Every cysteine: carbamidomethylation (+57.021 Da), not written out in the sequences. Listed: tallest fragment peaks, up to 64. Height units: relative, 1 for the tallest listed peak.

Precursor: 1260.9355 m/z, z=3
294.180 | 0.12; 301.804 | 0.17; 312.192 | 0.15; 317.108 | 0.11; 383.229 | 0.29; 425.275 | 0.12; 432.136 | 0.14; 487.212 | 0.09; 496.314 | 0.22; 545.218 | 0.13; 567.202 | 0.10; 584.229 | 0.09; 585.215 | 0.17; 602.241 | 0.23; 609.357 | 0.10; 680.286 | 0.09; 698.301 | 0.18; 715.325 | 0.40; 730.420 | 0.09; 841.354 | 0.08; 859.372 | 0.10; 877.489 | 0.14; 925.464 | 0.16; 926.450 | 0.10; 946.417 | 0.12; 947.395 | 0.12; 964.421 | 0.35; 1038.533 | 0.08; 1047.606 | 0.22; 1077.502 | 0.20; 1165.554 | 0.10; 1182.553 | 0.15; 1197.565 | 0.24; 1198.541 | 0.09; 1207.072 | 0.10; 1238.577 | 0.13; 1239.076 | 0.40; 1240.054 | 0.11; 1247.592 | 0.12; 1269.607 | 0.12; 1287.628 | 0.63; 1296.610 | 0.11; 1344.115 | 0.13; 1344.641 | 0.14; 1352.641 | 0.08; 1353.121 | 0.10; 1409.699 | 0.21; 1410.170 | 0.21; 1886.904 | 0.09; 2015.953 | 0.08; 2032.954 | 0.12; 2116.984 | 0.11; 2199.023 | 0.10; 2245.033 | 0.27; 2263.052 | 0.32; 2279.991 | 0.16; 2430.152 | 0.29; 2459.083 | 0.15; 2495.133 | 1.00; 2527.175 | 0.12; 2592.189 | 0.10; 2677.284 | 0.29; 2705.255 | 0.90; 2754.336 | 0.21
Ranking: unidentified

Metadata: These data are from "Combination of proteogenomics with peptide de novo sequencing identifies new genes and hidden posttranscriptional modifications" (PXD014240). The sample was prepared from Sordaria macrospora. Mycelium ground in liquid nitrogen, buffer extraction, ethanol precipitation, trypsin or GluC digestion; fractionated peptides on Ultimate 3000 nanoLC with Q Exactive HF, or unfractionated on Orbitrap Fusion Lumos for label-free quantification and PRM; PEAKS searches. Recorded for this sample: strain: R19027 (wild type); genotype: wild type; genome: PRJNA391581; material: mycelium; time: 7 days; medium: BMM liquid medium; method: trypsin digestion, pH 8. Protein digestion was performed with trypsin.